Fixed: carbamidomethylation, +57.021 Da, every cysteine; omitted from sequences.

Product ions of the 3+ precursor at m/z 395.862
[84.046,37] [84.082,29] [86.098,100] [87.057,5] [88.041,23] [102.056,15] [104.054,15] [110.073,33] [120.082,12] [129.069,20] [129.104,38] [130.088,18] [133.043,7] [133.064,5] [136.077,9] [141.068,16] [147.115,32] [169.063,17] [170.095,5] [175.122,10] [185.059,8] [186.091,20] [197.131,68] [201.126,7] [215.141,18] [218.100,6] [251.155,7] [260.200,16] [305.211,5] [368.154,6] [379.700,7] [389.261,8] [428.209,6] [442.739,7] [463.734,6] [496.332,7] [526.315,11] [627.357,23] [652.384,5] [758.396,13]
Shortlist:
1) EGDCDIHVLK (prob. 99%)
Chemical formula: C49H80N14O18S; Matched intensity: 55%; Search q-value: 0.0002; Taxon: Bos taurus; Neutral mass: 1184.564 Da; Peptide ends: one end was not made by the enzyme
Fragment ions:
[84.046,37][immonium E-H2O] [84.082,29][immonium K-NH3] [86.098,100][immonium L/I] [87.057,5][?] [88.041,23][immonium D] [102.056,15][a1] [104.054,15][?] [110.073,33][immonium H] [120.082,12][?] [129.069,20][?] [129.104,38][y1-H2O] [130.088,18][y1-NH3] [133.043,7][immonium C(cam)] [133.064,5][?] [136.077,9][?] [141.068,16][?] [147.115,32][y1] [169.063,17][b2-H2O] [170.095,5][?] [175.122,10][?] [185.059,8][?] [186.091,20][?] [197.131,68][?] [201.126,7][?] [215.141,18][?] [218.100,6][?] [251.155,7][?] [260.200,16][y2] [305.211,5][y5^2] [368.154,6][?] [379.700,7][?] [389.261,8][?] [428.209,6][?] [442.739,7][y7^2] [463.734,6][?] [496.332,7][y4] [526.315,11][?] [627.357,23][?] [652.384,5][?] [758.396,13][?]

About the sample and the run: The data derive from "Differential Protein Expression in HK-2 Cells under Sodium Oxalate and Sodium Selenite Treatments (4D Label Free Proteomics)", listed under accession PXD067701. Organism of origin: Homo sapiens. Experimental condition: strain: HK-2; material: cells; treatment: sodium oxalate. The sample was digested using trypsin. Fragmentation: HCD; instrument: Q Exactive.